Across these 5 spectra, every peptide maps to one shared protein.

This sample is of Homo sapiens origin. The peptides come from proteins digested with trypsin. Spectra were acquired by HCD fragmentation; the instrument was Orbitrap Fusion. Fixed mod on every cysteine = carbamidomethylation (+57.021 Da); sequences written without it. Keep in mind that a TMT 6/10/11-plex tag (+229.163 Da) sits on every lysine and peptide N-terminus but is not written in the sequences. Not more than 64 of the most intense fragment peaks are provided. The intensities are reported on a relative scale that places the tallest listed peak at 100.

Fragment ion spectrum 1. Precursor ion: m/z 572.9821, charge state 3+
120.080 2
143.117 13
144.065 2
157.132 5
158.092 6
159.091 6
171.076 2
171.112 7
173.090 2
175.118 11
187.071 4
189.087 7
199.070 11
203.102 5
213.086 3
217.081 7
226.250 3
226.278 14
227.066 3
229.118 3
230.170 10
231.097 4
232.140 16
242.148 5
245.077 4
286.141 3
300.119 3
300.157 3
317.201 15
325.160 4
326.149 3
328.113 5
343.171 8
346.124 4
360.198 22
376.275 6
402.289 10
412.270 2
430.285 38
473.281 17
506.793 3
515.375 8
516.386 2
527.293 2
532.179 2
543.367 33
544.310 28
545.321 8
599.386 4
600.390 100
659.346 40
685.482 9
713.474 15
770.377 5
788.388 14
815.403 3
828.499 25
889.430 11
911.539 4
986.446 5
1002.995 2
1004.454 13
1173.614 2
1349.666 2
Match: SLLGIDTEDAIQGR
How sure: 99%
Identified fragments:
  143.117 int. LG-CO
  158.092 y1-NH3
  171.112 int. LG
  175.118 y1
  187.071 int. DA
  189.087 int. DT-CO
  199.070 int. DT-H2O
  203.102 int. TE-CO
  213.086 int. TE-H2O
  217.081 int. DT
  227.066 int. ED-H2O
  229.118 int. ID
  230.170 whole tag
  231.097 int. TE
  232.140 y2
  242.148 int. IQ
  245.077 int. ED
  286.141 int. GID
  300.157 int. DAI
  317.201 b1
  328.113 int. DTE-H2O
  343.171 y3-NH3
  346.124 int. DTE
  360.198 y3
  402.289 a2
  412.270 b2-H2O
  430.285 b2
  473.281 y4
  515.375 a3
  527.293 y5-NH3
  543.367 b3
  600.390 b4
  659.346 y6
  685.482 a5
  713.474 b5
  770.377 y7-H2O
  788.388 y7
  828.499 b6
  889.430 y8
  911.539 b7-H2O
  986.446 y9-H2O
  1004.454 y9
  1173.614 b9

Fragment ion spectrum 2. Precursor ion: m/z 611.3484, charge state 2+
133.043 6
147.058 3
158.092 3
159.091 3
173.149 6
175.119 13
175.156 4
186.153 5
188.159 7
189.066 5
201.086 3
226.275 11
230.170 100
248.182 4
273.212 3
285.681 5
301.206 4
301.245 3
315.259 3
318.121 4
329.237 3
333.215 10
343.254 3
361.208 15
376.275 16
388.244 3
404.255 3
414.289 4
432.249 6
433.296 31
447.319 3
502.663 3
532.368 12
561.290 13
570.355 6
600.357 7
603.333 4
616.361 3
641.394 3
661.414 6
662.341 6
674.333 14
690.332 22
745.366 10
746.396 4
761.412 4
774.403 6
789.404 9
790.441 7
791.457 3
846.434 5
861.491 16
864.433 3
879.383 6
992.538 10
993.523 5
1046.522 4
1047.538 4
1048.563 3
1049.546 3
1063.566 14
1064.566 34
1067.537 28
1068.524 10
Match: MAEEVGK
How sure: 99%
Identified fragments:
  230.170 whole tag
  333.215 a1
  361.208 b1
  376.275 y1
  404.255 a2
  432.249 b2
  433.296 y2
  532.368 y3
  561.290 b3
  661.414 y4
  662.341 a4
  690.332 b4
  761.412 a5
  789.404 b5
  790.441 y5
  846.434 b6
  861.491 y6

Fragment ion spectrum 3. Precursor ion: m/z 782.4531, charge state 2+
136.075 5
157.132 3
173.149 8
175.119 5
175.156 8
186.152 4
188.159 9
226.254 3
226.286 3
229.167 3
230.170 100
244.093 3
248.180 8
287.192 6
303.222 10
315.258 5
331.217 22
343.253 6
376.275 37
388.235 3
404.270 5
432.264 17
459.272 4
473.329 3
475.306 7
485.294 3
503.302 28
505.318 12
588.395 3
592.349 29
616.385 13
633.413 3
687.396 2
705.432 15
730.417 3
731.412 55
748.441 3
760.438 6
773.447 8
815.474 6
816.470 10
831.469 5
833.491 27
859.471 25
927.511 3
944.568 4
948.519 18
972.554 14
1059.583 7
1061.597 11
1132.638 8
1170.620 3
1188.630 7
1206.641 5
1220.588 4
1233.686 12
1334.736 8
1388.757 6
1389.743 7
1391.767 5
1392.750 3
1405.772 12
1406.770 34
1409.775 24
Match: TTALDQLSEK
How sure: 99%
Identified fragments:
  230.170 whole tag
  244.093 int. DQ
  303.222 a1
  331.217 b1
  376.275 y1
  404.270 a2
  432.264 b2
  475.306 a3
  485.294 b3-H2O
  503.302 b3
  505.318 y2
  592.349 y3
  616.385 b4
  705.432 y4
  731.412 b5
  773.447 precursor-H2O 2+
  815.474 y5-H2O
  816.470 y5-NH3
  831.469 a6
  833.491 y5
  859.471 b6
  948.519 y6
  972.554 b7
  1059.583 b8
  1061.597 y7
  1132.638 y8
  1170.620 b9-H2O
  1188.630 b9
  1233.686 y9

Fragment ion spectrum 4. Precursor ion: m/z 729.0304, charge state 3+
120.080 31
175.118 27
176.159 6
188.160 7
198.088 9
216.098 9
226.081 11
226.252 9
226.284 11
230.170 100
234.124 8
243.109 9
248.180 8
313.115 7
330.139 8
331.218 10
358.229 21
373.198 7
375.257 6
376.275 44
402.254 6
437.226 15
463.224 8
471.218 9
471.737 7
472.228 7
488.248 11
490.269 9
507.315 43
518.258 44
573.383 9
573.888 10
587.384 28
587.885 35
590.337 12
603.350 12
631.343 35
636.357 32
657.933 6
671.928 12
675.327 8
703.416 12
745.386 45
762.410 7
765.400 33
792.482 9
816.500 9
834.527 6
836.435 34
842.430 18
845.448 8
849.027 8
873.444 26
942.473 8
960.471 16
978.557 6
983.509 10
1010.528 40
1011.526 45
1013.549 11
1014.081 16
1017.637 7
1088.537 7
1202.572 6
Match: QCLNQSQNFAEEMK
How sure: 99%
Identified fragments:
  120.080 immonium F
  198.088 int. QS-H2O
  216.098 int. QS
  230.170 whole tag
  243.109 int. NQ
  330.139 int. NQS
  358.229 b1
  376.275 y1
  490.269 a2
  507.315 y2
  518.258 b2
  603.350 a3
  631.343 b3
  636.357 y3
  745.386 b4
  765.400 y4
  836.435 y5
  845.448 a5
  873.444 b5
  942.473 b6-H2O
  960.471 b6
  983.509 y6
  1088.537 b7
  1202.572 b8

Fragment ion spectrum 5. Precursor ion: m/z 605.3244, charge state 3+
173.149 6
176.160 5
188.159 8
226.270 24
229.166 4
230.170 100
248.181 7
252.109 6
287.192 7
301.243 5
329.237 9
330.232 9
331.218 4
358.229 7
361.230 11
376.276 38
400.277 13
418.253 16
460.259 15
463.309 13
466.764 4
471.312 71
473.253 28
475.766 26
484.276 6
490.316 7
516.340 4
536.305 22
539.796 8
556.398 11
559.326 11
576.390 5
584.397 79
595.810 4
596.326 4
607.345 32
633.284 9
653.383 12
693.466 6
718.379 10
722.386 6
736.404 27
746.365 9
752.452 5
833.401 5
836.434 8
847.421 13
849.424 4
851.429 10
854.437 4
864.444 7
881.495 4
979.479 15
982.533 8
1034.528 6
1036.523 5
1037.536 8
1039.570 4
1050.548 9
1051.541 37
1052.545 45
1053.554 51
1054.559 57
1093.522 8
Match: VAALHNDQEACK
How sure: 99%
Identified fragments:
  230.170 whole tag
  301.243 a1
  329.237 b1
  361.230 b5 2+
  376.276 y1
  400.277 b2
  418.253 b6 2+
  466.764 b7-H2O 2+
  471.312 b3
  475.766 b7 2+
  536.305 y2
  539.796 b8 2+
  556.398 a4
  584.397 b4
  595.810 b9-NH3 2+
  607.345 y3
  718.379 y4-H2O
  847.421 y5-NH3
  864.444 y5
  979.479 y6
  1093.522 y7

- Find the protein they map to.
  Centromere protein F (CENPF, P49454).